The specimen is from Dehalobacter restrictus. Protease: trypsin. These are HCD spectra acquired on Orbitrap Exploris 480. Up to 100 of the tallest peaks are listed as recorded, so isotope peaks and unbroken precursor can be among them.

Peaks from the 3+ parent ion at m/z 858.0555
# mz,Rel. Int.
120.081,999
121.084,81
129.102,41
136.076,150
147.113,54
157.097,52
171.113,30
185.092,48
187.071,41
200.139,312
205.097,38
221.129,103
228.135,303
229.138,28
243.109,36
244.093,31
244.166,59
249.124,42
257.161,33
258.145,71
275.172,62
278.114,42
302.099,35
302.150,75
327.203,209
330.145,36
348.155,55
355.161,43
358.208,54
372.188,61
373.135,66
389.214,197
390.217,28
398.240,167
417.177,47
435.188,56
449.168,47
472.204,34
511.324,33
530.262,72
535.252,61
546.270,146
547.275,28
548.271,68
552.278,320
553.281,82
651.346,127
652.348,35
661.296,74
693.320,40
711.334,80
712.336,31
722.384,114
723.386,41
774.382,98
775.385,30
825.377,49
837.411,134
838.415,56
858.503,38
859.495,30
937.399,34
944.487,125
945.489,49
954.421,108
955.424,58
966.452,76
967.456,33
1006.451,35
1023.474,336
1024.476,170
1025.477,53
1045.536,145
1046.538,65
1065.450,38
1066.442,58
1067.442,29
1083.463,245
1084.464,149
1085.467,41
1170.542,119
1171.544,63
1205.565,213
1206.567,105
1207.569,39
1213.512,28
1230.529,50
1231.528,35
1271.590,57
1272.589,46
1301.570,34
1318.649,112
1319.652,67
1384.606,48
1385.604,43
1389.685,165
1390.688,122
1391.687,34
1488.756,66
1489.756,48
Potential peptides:
* SPYSLYNEEFATFGEDAVYNQK 0.99
Modified residues: none; Precursor mass error: +0.2 ppm; Explained intensity: 65%; Backbone bonds with an ion: 20 of 21; From protein: Argininosuccinate synthase (argG, A0A857DFM7); Protein's organism: Dehalobacter restrictus; Precursor neutral mass: 2571.145 Da; Order not fixed by the main ion series: S1-P2
Annotated peaks:
147.113 → y1
275.172 → y2
389.214 → y3
552.278 → y4
651.346 → y5
722.384 → y6
837.411 → y7
966.452 → y8
1023.474 → y9
1170.542 → y10
1271.590 → y11
185.092 → b2
348.155 → b3
435.188 → b4
548.271 → b5
711.334 → b6
825.377 → b7
954.421 → b8
1083.463 → b9
1230.529 → b10
1301.570 → b11
129.102 → y1-H2O
257.161 → y2-H2O
258.145 → y2-NH3
372.188 → y3-NH3
535.252 → y4-NH3
1006.451 → y9-NH3
330.145 → b3-H2O
417.177 → b4-H2O
530.262 → b5-H2O
693.320 → b6-H2O
937.399 → b8-NH3
1065.450 → b9-H2O
1066.442 → b9-NH3
1213.512 → b10-NH3
1384.606 → b12-H2O
157.097 → a2
171.113 → internal AV
187.071 → internal GE
205.097 → internal FG
221.129 → internal TF-CO
243.109 → internal NQ
244.093 → internal NE
249.124 → internal TF
278.114 → internal YN
302.099 → internal GED
373.135 → internal NEE
449.168 → internal FGED
120.081 → immonium F
136.076 → immonium Y
121.084 → immonium F iso1
390.217 → y3 iso1
553.281 → y4 iso1
652.348 → y5 iso1
712.336 → b6 iso1
723.386 → y6 iso1
838.415 → y7 iso1
955.424 → b8 iso1
967.456 → y8 iso1
1024.476 → y9 iso1
1025.477 → y9 iso2
1067.442 → b9-NH3 iso1
1084.464 → b9 iso1
1085.467 → b9 iso2
1171.544 → y10 iso1
1231.528 → b10 iso1
1272.589 → y11 iso1
1385.604 → b12-H2O iso1
Likely interfering peptide: NIVALC(cam)TGILDGMNPK, 2+, precursor 858.45. Ions: b2 228.135, y2 244.166, b3 327.203, y3 358.208, b4 398.240, b5 511.324, y5 546.270, y6 661.296, y7 774.382, y9 944.487, y10 1045.536, y11 1205.565, y12 1318.649, y13 1389.685, y14 1488.756